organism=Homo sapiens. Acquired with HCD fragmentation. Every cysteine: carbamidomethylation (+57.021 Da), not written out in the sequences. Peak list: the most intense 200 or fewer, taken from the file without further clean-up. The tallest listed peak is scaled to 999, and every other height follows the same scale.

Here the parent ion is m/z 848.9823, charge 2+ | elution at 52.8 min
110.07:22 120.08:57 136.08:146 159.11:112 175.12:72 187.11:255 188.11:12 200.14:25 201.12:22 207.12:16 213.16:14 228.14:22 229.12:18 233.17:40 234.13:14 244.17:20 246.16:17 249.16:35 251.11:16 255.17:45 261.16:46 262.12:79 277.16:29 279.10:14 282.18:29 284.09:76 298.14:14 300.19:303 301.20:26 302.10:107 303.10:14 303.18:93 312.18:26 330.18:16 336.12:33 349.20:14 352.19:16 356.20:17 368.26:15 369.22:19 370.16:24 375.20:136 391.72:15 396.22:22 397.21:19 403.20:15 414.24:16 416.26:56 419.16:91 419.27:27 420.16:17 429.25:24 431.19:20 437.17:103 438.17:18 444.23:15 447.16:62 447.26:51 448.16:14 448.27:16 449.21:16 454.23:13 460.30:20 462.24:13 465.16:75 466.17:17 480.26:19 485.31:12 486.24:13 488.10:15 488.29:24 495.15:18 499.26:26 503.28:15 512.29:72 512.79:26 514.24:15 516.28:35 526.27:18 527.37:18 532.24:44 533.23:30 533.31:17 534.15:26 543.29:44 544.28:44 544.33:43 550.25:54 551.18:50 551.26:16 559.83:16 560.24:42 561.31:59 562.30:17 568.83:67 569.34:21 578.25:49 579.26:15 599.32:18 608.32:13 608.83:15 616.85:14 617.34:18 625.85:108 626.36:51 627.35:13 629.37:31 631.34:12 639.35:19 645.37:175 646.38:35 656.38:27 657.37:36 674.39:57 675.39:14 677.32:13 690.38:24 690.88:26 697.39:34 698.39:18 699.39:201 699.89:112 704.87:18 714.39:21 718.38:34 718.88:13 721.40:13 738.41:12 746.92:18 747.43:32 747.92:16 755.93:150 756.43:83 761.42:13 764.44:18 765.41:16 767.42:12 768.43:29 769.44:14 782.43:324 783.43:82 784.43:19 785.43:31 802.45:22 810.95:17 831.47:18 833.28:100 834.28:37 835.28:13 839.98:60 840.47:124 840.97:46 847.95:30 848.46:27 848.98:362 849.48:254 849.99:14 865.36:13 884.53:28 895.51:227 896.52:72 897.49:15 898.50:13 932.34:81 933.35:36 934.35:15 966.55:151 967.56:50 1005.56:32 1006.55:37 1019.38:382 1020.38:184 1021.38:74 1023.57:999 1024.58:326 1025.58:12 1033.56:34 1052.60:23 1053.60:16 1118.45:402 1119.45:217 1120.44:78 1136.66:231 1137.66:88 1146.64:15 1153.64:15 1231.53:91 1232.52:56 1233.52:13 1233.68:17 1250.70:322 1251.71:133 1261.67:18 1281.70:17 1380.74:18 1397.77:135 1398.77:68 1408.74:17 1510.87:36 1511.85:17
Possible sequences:
#1 SVLFNIGALHTQIGAR (prob. 0.99)
Chemical formula: C76H125N23O21 | Intensity explained: 64% | Bonds covered: 14 of 15 | Protein match: Rhophilin-1 (RHPN1, Q8TCX5) | Location: 215-230 | Residues whose order the peaks leave open: S1-V2
Ion assignments: imm(H) 110.07 | imm(F) 120.08 | a2 159.11 | y1 175.12 | b2 187.11 | b2 M+1 188.11 | int NI-CO 200.14 | int VL 213.16 | int NI 228.14 | int LF-CO 233.17 | int FN-CO 234.13 | y2 246.16 | int LF 261.16 | int FN 262.12 | b3-H2O 282.18 | b3 300.19 | b3 M+1 301.20 | y3 303.18 | int NIGA 356.20 | int LFN 375.20 | y4 416.26 | a4 419.27 | b4-H2O 429.25 | b4 447.26 | b4 M+1 448.27 | int LHTQ 480.26 | int LFNI 488.29 | y10^2+ 512.29 | y10^2+ M+1 512.79 | a5 533.31 | b5-H2O 543.29 | b5-NH3 544.28 | y5 544.33 | y11-H2O^2+ 559.83 | b5 561.31 | y11^2+ 568.83 | y11^2+ M+1 569.34 | y12-H2O^2+ 616.85 | y12-NH3^2+ 617.34 | y12^2+ 625.85 | y12^2+ M+1 626.36 | y6 645.37 | y6 M+1 646.38 | b6-H2O 656.38 | b6-NH3 657.37 | b6 674.39 | b6 M+1 675.39 | y13-H2O^2+ 690.38 | y13-NH3^2+ 690.88 | y13^2+ 699.39 | y13^2+ M+1 699.89 | b7-NH3 714.39 | y14-H2O^2+ 746.92 | y14-H2O^2+ M+1 747.43 | y14-H2O^2+ M+2 747.92 | y14^2+ 755.93 | y14^2+ M+1 756.43 | y7-NH3 765.41 | y7 782.43 | y7 M+1 783.43 | b8-NH3 785.43 | b8 802.45 | precursor-H2O^2+ 839.98 | precursor-NH3^2+ 840.47 | precursor-NH3^2+ M+1 840.97 | precursor^2+ 848.98 | precursor^2+ M+1 849.48 | precursor^2+ M+2 849.99 | y8 895.51 | y8 M+1 896.52 | y9 966.55 | y9 M+1 967.56 | y10-H2O 1005.56 | y10-NH3 1006.55 | y10 1023.57 | y10 M+1 1024.58 | y10 M+2 1025.58 | b10 1052.60 | y11 1136.66 | y11 M+1 1137.66 | b11 1153.64 | y12-NH3 1233.68 | y12 1250.70 | y12 M+1 1251.71 | b12 1281.70 | y13-NH3 1380.74 | y13 1397.77 | y13 M+1 1398.77